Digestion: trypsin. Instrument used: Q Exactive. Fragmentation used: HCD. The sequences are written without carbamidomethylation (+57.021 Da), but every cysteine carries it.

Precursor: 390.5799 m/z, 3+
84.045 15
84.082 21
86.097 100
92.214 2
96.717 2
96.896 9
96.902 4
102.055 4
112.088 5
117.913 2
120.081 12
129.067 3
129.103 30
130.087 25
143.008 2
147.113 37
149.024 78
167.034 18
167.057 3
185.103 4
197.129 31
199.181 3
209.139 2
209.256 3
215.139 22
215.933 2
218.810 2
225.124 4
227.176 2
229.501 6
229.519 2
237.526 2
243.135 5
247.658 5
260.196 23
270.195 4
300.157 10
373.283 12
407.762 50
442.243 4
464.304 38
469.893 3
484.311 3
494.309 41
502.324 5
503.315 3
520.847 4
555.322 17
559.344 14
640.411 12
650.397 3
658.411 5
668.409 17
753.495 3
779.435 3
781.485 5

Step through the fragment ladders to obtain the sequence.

A precursor at m/z 390.5799 with charge 3+ means a neutral mass of 1168.718 Da.

y ladder, read from the C-terminal end, beginning with water plus a proton (19.018):
y1 147.113: +128.095 = K
y2 260.196: +113.083 = L/I
y3 373.283: +113.087 = L/I
y4 502.324: +129.041 = a gap consistent with E
y5 559.344: +57.020 = G
y6 658.411: +99.067 = V
What remains between the final y ion and the whole peptide (MH+)? 511.31 = an unassigned stretch

b ladder (N-terminus first), start = proton (1.007):
b2 243.135: +242.128 = a gap that could be E + L/I, or K + N
b ion 668.409: +425.274 = an unassigned stretch

Given the precursor mass, the b ion at 243.135 and the y ion at 658.411 break bonds that are 269.19 apart: a gap that could be L/I + R

Together the steps give [gap 242.128][gap 269.19]VG[gap 129.041]LLK, with each open stretch written as its mass. I and L are not distinguished.

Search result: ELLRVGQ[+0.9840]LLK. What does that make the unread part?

The gap of 242.128 is EL, calculated 242.127.
The gap of 269.19 is LR, calculated 269.185.
The gap of 129.041 is Q[+0.9840], calculated 129.043.
Total: 1168.718 Da calculated, 1168.718 Da from the precursor.

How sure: 0.99
Assigned peaks: [(86.097, "imm. L/I"), (407.762, "y7++"), (494.309, "b4-H2O+"), (464.304, "y8++"), (147.113, "y1+"), (129.103, "y1-H2O+"), (130.087, "y1-NH3+"), (260.196, "y2+"), (215.139, "a2+"), (84.082, "imm. K-NH3"), (668.409, "b6+"), (84.045, "imm. E-H2O"), (559.344, "y5+"), (640.411, "a6+"), (373.283, "y3+"), (300.157, "GQ[+0.9840]L internal"), (112.088, "imm. R-NH3"), (502.324, "y4+"), (243.135, "b2+"), (658.411, "y6+"), (247.658, "b4-H2O++"), (442.243, "RVGQ[+0.9840] internal"), (225.124, "b2-H2O+"), (270.195, "LR internal"), (102.055, "a1+"), (520.847, "y9++"), (779.435, "b7-H2O+"), (650.397, "b6-H2O+"), (484.311, "y4-H2O+"), (199.181, "LL-CO internal"), (503.315, "b9-H2O++"), (227.176, "LL internal")]